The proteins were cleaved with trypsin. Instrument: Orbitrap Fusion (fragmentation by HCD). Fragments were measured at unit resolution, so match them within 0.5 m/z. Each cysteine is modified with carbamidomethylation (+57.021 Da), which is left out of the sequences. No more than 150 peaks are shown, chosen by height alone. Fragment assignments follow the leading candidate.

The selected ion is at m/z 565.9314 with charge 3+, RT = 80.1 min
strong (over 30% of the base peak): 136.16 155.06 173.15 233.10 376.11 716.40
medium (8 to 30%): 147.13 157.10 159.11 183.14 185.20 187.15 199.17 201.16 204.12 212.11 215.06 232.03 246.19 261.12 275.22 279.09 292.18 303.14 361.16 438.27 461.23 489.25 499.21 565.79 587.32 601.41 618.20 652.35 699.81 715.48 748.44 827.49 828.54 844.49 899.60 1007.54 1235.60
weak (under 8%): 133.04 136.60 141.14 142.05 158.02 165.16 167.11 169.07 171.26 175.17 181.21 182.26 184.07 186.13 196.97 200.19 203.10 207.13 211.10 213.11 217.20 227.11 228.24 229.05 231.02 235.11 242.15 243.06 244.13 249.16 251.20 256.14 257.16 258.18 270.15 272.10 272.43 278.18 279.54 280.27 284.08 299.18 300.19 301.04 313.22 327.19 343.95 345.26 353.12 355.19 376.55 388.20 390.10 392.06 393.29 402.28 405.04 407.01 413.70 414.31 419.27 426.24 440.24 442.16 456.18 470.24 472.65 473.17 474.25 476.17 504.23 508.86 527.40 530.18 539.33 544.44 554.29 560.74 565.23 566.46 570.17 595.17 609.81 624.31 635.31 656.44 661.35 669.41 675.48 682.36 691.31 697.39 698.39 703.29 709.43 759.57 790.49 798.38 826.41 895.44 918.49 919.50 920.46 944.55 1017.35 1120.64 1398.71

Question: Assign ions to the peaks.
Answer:
136.16 → Imm-Y
147.13 → y(1)+
173.15 → a(2)+
183.14 → b(2)-H2O+
201.16 → b(2)+
270.15 → a(3)+
275.22 → y(2)+
438.27 → y(3)+
461.23 → b(4)+
504.23 → y(7)++
601.41 → y(4)+
618.20 → y(9)++
698.39 → y(5)-H2O+
699.81 → y(10)++
716.40 → y(5)+
748.44 → y(11)++
844.49 → y(6)+
1007.54 → y(7)+
1120.64 → y(8)+
1235.60 → y(9)+
1398.71 → y(10)+

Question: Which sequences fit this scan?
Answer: EAPYDLYQDYYKK, very strong